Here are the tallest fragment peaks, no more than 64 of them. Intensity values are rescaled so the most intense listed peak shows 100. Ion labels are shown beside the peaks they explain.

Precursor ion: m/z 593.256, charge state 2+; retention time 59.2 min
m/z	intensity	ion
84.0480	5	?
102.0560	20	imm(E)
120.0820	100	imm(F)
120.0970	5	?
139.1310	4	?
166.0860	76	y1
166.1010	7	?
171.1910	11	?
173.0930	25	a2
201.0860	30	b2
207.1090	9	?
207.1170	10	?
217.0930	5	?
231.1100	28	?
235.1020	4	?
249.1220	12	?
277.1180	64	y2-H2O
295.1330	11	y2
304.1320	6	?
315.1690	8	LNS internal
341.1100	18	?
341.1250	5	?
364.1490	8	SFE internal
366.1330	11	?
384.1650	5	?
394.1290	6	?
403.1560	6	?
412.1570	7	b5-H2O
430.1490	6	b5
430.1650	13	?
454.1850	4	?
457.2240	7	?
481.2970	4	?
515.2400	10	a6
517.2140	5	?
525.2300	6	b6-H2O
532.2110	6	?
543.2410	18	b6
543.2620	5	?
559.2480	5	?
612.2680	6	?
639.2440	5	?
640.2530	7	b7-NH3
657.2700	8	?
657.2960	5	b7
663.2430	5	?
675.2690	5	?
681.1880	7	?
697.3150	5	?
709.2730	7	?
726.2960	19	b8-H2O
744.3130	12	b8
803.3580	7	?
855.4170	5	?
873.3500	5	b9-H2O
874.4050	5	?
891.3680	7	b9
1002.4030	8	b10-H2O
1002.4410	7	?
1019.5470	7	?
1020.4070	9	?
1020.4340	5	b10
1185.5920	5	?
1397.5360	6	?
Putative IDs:
1) AEGGDLNSFEF (0.99)
PTMs: none; Monoisotopic mass: 1184.4986 Da; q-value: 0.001; Residues the ladder does not order: A1-E2, G3-D5

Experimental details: Sample source (organism): Homo sapiens. The sample: strain: LCL 721.220; material: B-lymphoblast cell line; genotype: HLA-B*44:05 W147A mutant with tapasin; extract: MHC class I immunoaffinity purified peptides, acid eluted; fraction: 3. Note that the peptides were measured with no protease digestion. The mass spectrometer was TripleTOF 5600.